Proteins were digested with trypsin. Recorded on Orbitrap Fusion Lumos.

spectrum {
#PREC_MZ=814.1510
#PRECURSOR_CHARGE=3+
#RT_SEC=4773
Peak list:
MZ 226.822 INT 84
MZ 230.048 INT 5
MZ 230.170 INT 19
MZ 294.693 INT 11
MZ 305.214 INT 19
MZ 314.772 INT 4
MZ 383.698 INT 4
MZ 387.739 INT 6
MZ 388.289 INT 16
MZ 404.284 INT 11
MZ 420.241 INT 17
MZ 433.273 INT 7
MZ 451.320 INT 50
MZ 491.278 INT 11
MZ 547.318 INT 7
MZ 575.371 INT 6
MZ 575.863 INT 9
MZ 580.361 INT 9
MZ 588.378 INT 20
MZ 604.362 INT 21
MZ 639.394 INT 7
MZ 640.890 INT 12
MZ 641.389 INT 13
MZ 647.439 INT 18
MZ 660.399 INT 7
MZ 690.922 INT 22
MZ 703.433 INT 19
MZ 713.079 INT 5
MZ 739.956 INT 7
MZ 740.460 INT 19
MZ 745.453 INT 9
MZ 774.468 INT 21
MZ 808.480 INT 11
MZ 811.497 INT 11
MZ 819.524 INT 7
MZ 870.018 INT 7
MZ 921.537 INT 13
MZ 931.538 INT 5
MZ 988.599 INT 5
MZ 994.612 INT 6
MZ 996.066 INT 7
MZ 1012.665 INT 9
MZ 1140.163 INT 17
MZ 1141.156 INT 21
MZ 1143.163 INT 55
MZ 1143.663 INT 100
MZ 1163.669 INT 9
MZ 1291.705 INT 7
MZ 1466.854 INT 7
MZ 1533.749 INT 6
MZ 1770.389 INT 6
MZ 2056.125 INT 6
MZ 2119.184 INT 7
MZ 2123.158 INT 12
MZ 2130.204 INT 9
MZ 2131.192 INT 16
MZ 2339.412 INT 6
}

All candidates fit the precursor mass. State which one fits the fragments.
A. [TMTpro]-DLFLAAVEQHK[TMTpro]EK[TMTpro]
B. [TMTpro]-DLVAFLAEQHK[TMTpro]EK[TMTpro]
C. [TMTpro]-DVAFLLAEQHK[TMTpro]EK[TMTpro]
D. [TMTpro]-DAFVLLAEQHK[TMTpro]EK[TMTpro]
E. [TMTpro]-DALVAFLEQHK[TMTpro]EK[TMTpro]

E fits best. b and y ions with a match: 8 for A, 9 for B, 8 for C, 9 for D and 12 for E.

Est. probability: 0.99
Peak annotations:
whole tag	305.214
b1	420.241
y1	451.320
b2	491.278
y4++	575.371
y2	580.361
b3	604.362
y5++	639.394
b4	703.433
b5	774.468
parent-NH3+++	808.480
b6	921.537
y3	1012.665
b8	1163.669